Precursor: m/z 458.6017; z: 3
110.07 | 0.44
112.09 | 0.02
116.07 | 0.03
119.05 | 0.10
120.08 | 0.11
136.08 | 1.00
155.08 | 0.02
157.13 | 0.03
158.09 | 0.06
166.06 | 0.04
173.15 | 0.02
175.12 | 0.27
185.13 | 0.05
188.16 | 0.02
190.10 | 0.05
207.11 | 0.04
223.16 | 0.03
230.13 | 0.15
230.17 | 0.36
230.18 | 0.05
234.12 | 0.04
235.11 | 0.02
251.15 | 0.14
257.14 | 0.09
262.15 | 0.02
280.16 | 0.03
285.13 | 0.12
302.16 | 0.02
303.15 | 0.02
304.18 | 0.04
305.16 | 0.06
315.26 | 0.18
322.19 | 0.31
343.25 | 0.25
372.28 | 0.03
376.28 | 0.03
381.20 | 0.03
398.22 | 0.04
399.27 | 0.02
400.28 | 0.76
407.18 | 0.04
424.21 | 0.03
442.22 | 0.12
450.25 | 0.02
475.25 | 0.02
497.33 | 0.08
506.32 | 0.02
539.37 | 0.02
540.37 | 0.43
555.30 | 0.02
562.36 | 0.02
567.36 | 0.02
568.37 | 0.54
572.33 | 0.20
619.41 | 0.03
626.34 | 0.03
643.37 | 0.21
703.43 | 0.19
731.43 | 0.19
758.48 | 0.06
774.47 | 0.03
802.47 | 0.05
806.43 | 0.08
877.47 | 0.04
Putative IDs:
  [TMT6plex]-IGPAYALHFR (prob. 0.99)
Elemental formula: C63[13C]4H101N16[15N]O14; Theoretical neutral mass: 1372.7818 Da; Intensity explained: 89%; Cleavages seen: 9 of 9; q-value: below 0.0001; Protein: Band 4.1-like protein 4B (EPB41L4B, Q9H329); Protein positions: 152-161; Protein's organism: Homo sapiens; Neutral mass: 1372.783 Da; Stretches of unproven order: none
Labelled peaks:
110.07 | 0.44 (immonium H)
112.09 | 0.02 (immonium R-NH3)
116.07 | 0.03 (n/a)
119.05 | 0.10 (n/a)
120.08 | 0.11 (immonium F)
136.08 | 1.00 (immonium Y)
155.08 | 0.02 (int. GP)
157.13 | 0.03 (int. AL-CO)
158.09 | 0.06 (y1-NH3+)
166.06 | 0.04 (n/a)
173.15 | 0.02 (n/a)
175.12 | 0.27 (y1+)
185.13 | 0.05 (int. AL)
188.16 | 0.02 (n/a)
190.10 | 0.05 (n/a)
207.11 | 0.04 (int. AY-CO)
223.16 | 0.03 (int. LH-CO)
230.13 | 0.15 (y3++)
230.17 | 0.36 (cleaved tag)
230.18 | 0.05 (n/a)
234.12 | 0.04 (n/a)
235.11 | 0.02 (int. AY)
251.15 | 0.14 (int. LH)
257.14 | 0.09 (int. HF-CO)
262.15 | 0.02 (n/a)
280.16 | 0.03 (n/a)
285.13 | 0.12 (int. HF)
302.16 | 0.02 (n/a)
303.15 | 0.02 (n/a)
304.18 | 0.04 (y2-H2O+)
305.16 | 0.06 (y2-NH3+)
315.26 | 0.18 (a1+)
322.19 | 0.31 (y2+)
343.25 | 0.25 (b1+)
372.28 | 0.03 (a2+)
376.28 | 0.03 (n/a)
381.20 | 0.03 (n/a)
398.22 | 0.04 (int. LHF)
399.27 | 0.02 (n/a)
400.28 | 0.76 (b2+)
407.18 | 0.04 (n/a)
424.21 | 0.03 (n/a)
442.22 | 0.12 (y3-NH3+)
450.25 | 0.02 (n/a)
475.25 | 0.02 (n/a)
497.33 | 0.08 (b3+)
506.32 | 0.02 (n/a)
539.37 | 0.02 (n/a)
540.37 | 0.43 (a4+)
555.30 | 0.02 (y4-NH3+)
562.36 | 0.02 (n/a)
567.36 | 0.02 (n/a)
568.37 | 0.54 (b4+)
572.33 | 0.20 (y4+)
619.41 | 0.03 (n/a)
626.34 | 0.03 (y5-NH3+)
643.37 | 0.21 (y5+)
703.43 | 0.19 (a5+)
731.43 | 0.19 (b5+)
758.48 | 0.06 (n/a)
774.47 | 0.03 (a6+)
802.47 | 0.05 (b6+)
806.43 | 0.08 (y6+)
877.47 | 0.04 (y7+)

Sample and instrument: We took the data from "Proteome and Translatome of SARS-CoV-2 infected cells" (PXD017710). Taxon: Homo sapiens. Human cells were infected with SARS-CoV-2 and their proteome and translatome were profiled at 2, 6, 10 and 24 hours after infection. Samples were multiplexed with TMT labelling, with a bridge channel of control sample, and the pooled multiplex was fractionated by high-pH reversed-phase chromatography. Recorded for this sample: run type: fraction series; material: cells; fraction: 7. Enzymatic digestion was performed using trypsin. Mass spectrometer Q Exactive HF, fragmentation HCD.